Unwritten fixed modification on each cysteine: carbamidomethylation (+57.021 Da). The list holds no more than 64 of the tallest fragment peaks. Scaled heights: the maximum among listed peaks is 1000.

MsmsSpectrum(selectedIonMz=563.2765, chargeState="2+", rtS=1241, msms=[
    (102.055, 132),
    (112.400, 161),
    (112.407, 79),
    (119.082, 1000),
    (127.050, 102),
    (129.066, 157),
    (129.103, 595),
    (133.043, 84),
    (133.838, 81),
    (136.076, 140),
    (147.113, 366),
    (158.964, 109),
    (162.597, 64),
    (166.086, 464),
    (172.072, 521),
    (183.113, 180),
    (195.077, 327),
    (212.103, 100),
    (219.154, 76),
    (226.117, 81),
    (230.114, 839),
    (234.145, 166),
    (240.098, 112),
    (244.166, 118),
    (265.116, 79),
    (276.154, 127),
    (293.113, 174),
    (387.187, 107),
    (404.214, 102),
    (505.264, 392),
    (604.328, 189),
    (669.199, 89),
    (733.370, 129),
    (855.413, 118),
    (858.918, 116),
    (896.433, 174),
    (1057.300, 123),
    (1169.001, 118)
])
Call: TQYEVTQEK, confident
Mods: none | Chemical formula: C48H76N12O19 | Matched intensity: 42% | Bond coverage: 7 of 8 | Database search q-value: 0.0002 | Residues whose order the peaks leave open: T1-Q2
Ions assigned: 102.055: immonium E; 129.103: y(1)-H2O; 136.076: immonium Y; 147.113: y(1); 212.103: b(2)-H2O; 230.114: b(2); 276.154: y(2); 387.187: y(3)-NH3; 404.214: y(3); 505.264: y(4); 604.328: y(5); 733.370: y(6); 896.433: y(7)

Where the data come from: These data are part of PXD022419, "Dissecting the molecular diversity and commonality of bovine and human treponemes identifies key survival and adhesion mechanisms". Experimental condition: organism: Treponema pedis; material: cell pellet. Protein cleavage by trypsin. Mass spectrometer: Q Exactive.